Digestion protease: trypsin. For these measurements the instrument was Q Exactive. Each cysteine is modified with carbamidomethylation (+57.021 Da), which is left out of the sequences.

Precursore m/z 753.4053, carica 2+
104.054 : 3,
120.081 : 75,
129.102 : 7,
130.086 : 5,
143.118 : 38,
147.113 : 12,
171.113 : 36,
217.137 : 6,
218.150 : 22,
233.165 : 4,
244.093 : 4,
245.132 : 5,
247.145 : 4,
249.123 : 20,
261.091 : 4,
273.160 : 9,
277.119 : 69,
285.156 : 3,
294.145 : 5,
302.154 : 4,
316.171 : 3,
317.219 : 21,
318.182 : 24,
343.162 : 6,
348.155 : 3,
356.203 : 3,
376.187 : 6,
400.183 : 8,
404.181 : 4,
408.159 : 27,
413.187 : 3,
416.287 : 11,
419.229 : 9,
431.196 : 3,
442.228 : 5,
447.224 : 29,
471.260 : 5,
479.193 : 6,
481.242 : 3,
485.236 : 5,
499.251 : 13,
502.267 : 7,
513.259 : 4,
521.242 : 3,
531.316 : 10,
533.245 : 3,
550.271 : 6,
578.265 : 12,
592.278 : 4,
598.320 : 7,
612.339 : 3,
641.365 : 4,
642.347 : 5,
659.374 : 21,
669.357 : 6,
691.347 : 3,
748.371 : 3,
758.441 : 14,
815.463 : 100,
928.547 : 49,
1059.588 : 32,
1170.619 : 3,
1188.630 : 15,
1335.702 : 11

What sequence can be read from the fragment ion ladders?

For the precursor at m/z 753.4053 in charge state 2+, the neutral mass is 1504.796 Da.

Reading from the C-terminal end, the y series starts at water plus a proton (19.018):
y1 147.113: +128.095 = K
y2 218.150: +71.037 = A
y3 317.219: +99.069 = V
y4 416.287: +99.068 = V
y5 531.316: +115.029 = D
y6 659.374: +128.058 = Q
y7 758.441: +99.067 = V
y8 815.463: +57.022 = G
y9 928.547: +113.084 = L/I
y10 1059.588: +131.041 = M
y11 1188.630: +129.042 = E
y12 1335.702: +147.072 = F
Last y -> MH+ (whole peptide): 170.10 = a mass that would fit A + V, or G + L/I

b ladder as read from the N-terminus, with a proton (1.007) as the base:
b2 171.113: +170.106 = a mass that would fit A + V, or G + L/I
b3 318.182: +147.069 = F
b4 447.224: +129.042 = E
b5 578.265: +131.041 = M
b6 691.347: +113.082 = L/I
b7 748.371: +57.024 = G

These singly charged ions give only part of the sequence: (170.106 Da)FEMLGVQDVVAK. L = Leu or Ile.

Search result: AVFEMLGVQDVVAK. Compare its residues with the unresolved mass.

Gap 170.106 -> AV (170.106)
Whole peptide: calculated 1504.796 Da, measured 1504.796.

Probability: 99%
Explained peaks: 147.113 -> y1, 218.150 -> y2, 317.219 -> y3, 416.287 -> y4, 531.316 -> y5, 659.374 -> y6, 758.441 -> y7, 815.463 -> y8, 928.547 -> y9, 1059.588 -> y10, 1188.630 -> y11, 1335.702 -> y12, 171.113 -> b2, 318.182 -> b3, 447.224 -> b4, 578.265 -> b5, 691.347 -> b6, 748.371 -> b7, 129.102 -> y1-H2O, 130.086 -> y1-NH3, 641.365 -> y6-H2O, 642.347 -> y6-NH3, 1170.619 -> y11-H2O, 143.118 -> a2, 419.229 -> a4, 550.271 -> a5, 217.137 -> int(ML-CO), 244.093 -> int(QD), 245.132 -> int(ML), 247.145 -> int(VF), 249.123 -> int(FE-CO), 261.091 -> int(EM), 277.119 -> int(FE), 285.156 -> int(GVQ), 302.154 -> int(MLG), 343.162 -> int(VQD), 376.187 -> int(VFE), 400.183 -> int(GVQD), 408.159 -> int(FEM), 431.196 -> int(EMLG), 442.228 -> int(VQDV), 521.242 -> int(FEML), 104.054 -> immonium M, 120.081 -> immonium F